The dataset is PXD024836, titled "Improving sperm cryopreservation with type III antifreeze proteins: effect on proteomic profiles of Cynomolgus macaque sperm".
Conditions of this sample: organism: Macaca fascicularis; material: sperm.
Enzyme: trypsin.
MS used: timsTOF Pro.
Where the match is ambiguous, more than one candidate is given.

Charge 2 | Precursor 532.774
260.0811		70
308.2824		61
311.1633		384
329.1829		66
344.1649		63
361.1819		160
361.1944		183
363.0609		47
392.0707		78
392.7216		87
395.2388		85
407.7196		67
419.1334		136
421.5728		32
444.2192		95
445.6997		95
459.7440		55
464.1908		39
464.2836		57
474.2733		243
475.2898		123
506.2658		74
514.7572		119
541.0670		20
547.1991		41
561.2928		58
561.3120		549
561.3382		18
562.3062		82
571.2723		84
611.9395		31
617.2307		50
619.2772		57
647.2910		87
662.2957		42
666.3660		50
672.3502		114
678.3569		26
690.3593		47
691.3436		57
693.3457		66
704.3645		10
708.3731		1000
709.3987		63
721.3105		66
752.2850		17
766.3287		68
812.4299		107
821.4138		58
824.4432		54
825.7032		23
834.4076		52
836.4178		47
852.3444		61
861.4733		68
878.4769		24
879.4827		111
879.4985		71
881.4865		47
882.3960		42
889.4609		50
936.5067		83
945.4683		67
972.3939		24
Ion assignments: 361.1944 is y2 +WR | 474.2733 is y3 +L | 561.3120 is y4 +S | 708.3731 is y5 +F | 878.4769 is y7 +GI | 704.3645 is b7 | 344.1649 is y2-NH3 | 690.3593 is y5-H2O | 691.3436 is y5-NH3 | 861.4733 is y7-NH3 | 459.7440 is y8-NH3 2+
Candidates:
* EGGIFSLWR	0.99
Mods: none | Chemical formula: C50H73N13O13 | Theoretical neutral mass: 1063.5451 Da | Backbone bonds with an ion: 5 of 8 | Precursor neutral mass: 1063.533 Da